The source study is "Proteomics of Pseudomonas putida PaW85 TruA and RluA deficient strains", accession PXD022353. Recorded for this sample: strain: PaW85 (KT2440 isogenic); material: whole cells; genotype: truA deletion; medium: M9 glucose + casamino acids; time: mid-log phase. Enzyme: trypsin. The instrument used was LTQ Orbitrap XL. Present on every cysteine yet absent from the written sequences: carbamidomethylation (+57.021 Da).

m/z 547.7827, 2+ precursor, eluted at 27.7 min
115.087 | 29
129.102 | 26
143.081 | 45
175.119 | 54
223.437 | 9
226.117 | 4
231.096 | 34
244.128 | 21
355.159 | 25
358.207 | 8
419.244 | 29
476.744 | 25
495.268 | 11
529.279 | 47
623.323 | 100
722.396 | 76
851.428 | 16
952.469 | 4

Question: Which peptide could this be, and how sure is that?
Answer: AATEVGAHGGPK - very strong, 99%

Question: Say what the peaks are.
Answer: 115.087 -> a2, 129.102 -> y1-H2O, 143.081 -> b2, 226.117 -> b3-H2O, 231.096 -> internal-TE, 244.128 -> b3, 355.159 -> b4-H2O, 358.207 -> y4, 476.744 -> y10++, 495.268 -> y5, 623.323 -> y7, 722.396 -> y8, 851.428 -> y9, 952.469 -> y10

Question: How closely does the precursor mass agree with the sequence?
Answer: Using the theoretical m/z of 547.7831, one obtains an error of -0.7 ppm.

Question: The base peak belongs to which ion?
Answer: m/z 623.323 is due to y7, that is, the last 7 residues (GAHGGPK), charge 1+.

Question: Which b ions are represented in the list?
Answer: b2 and b3.